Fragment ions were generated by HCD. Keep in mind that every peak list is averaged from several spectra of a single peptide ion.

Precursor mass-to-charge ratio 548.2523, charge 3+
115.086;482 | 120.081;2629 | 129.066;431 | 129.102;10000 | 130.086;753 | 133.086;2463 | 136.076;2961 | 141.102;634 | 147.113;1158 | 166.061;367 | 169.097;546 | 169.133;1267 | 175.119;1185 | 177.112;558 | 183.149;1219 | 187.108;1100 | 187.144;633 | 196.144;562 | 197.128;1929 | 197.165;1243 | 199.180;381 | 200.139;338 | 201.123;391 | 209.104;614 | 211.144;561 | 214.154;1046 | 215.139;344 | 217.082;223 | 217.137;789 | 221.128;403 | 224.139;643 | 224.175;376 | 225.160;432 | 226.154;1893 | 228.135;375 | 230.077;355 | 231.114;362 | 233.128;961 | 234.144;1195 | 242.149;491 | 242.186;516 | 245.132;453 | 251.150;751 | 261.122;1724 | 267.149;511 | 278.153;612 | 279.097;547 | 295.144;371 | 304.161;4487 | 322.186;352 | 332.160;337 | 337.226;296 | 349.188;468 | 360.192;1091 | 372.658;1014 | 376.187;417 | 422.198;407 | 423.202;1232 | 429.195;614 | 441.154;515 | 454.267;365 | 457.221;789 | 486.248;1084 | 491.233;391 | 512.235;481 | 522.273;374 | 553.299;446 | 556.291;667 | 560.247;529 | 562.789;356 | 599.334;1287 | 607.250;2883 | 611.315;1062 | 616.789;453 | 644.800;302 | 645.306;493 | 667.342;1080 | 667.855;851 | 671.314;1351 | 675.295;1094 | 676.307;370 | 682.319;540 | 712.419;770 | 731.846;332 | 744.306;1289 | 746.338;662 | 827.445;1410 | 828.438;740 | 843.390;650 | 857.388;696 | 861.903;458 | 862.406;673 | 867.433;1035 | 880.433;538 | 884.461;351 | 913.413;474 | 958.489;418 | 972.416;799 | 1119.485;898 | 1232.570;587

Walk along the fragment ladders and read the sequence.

A neutral mass of 1641.735 Da follows from the precursor at m/z 548.2523 with charge 3+.

y series, read from the C-terminus, beginning at water plus a proton (19.018):
y1 147.113: +128.095 = K
y2 234.144: +87.031 = S
y4 512.235: +278.091 = possibly D + Y, or F + M, or M + M(+15.99)
y5 675.295: +163.060 = Y
y6 746.338: +71.043 = A
y7 843.390: +97.052 = P
Beyond the last y ion, up to the whole peptide (MH+): 799.35 = a gap, left open

b ions read from the N-terminal end; the starting point is a proton (1.007):
b2 295.144: +294.137 = maybe F + F
b3 423.202: +128.058 = Q
b4 522.273: +99.071 = V

From b 522.273, y 843.390 and the neutral mass: 278.09 = possibly D + Y, or M + M(+15.99)

Sequence with mass gaps: [gap 294.137]QV[gap 278.09]PAY[gap 278.091]SK.

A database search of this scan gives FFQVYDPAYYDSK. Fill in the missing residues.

FF accounts for the 294.137 gap (calc. 294.137).
YD accounts for the 278.09 gap (calc. 278.090).
YD accounts for the 278.091 gap (calc. 278.090).
Peptide mass: 1641.735 Da (calculated).

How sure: 0.99
Assignments: 129.102 = y1-H2O; 136.076 = immonium Y; 120.081 = immonium F; 423.202 = b3; 234.144 = y2; 147.113 = y1; 675.295 = y5; 130.086 = y1-NH3; 746.338 = y6; 843.390 = y7; 267.149 = a2; 512.235 = y4; 422.198 = y7^2+; 522.273 = b4; 295.144 = b2; 676.307 = y5 isotope